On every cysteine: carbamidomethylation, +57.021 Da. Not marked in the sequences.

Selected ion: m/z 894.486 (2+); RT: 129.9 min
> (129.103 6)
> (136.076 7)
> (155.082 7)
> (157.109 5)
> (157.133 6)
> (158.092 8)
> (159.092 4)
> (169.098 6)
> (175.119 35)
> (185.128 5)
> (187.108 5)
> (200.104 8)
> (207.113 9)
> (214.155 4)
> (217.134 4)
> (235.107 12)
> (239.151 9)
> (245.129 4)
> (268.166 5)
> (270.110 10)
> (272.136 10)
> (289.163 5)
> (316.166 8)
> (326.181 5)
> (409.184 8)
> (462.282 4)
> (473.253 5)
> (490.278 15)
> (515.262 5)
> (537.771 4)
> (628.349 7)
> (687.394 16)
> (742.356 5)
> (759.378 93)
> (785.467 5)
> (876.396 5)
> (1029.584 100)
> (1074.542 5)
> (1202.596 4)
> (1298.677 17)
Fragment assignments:
| m/z | ion |
|---|---|
| 1029.584 | y9 |
| 759.378 | b7 |
| 175.119 | y1 |
| 1298.677 | y12 |
| 490.278 | b4 |
| 235.107 | b2 |
| 272.136 | y2-NH3 |
| 270.110 | PGD internal |
| 207.113 | a2 |
| 316.166 | b3-H2O |
| 200.104 | AQ internal |
| 158.092 | y1-NH3 |
| 155.082 | PG internal |
| 628.349 | PFAQAL internal |
| 157.133 | AL-CO internal |
| 169.098 | SV-H2O internal |
| 515.262 | PFAQA internal |
| 785.467 | y7 |
| 289.163 | y2 |
| 157.109 | y1-H2O |
| 187.108 | SV internal |
| 185.128 | AL internal |
| 1074.542 | b10 |
| 742.356 | b7-NH3 |
| 473.253 | b4-NH3 |
| 1202.596 | b11 |
| 537.771 | b10^2 |
| 462.282 | a4 |
| 217.134 | PF-CO internal |
| 245.129 | PF internal |
Sequence: FSVRPGDPFAQALINR
Confidence: 99%
Theoretical neutral mass: 1786.9479 Da | Intensity explained: 86% | Bonds covered: 8 of 15 | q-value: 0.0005 | Protein's organism: Chlamydomonas reinhardtii | Observed mass: 1786.957 Da | Order not shown by the fragments: F1-S2, V3-R4, P5-D7, P8-F9, A12-I14

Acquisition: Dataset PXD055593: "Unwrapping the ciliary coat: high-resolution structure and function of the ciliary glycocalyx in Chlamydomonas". Taxon: Chlamydomonas reinhardtii. The sample: strain: M32; genotype: wild type; material: isolated cilia. The enzyme used for digestion was trypsin. Fragmentation was carried out by HCD, with Q Exactive HF as the instrument.